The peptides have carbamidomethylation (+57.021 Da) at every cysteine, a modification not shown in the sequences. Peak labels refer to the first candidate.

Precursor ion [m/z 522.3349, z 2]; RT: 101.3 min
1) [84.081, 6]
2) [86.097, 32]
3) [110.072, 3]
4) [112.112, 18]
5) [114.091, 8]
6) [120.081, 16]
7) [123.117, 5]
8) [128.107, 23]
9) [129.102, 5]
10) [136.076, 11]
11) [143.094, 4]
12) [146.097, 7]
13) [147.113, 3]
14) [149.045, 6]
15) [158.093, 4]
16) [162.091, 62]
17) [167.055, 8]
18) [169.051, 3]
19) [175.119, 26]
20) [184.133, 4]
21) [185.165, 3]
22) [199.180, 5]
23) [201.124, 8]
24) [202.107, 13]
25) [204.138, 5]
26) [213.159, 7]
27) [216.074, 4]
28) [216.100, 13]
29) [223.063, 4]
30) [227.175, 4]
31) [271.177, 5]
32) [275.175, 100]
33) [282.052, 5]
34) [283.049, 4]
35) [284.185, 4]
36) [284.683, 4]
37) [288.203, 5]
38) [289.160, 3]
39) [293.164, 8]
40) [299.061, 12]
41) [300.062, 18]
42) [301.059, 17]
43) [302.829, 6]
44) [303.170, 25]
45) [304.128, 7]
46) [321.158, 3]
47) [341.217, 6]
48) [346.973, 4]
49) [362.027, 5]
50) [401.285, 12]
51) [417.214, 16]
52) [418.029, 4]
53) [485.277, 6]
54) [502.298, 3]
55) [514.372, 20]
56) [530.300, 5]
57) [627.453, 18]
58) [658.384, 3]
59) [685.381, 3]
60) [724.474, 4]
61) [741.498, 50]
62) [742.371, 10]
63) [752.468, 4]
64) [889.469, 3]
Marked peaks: 86.097: immonium L/I; 112.112: a1; 136.076: immonium Y; 158.093: y1-NH3; 175.119: y1; 199.180: internal LL-CO; 227.175: internal LL; 271.177: y2-NH3; 275.175: a2; 288.203: y2; 303.170: b2; 341.217: internal NLL; 401.285: y3; 417.214: b3; 502.298: a4; 514.372: y4; 530.300: b4; 627.453: y5; 724.474: y6-NH3; 741.498: y6
Proposed peptide: (+26.02)-LYNLLLLR - probable, 85%
Mods: an acetaldehyde adduct on the N-terminus | Calculated mass: 1042.6539 Da | Share of listed intensity explained: 51% | Bonds covered: 6 of 7 | Source protein: Ubiquitin carboxyl-terminal hydrolase 15 (Usp15, Q8R5H1) | Observed mass: 1042.655 Da

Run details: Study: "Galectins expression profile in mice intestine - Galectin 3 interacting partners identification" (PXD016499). The sample under study is from Mus musculus. Enzyme: trypsin. Peptides were fragmented with HCD.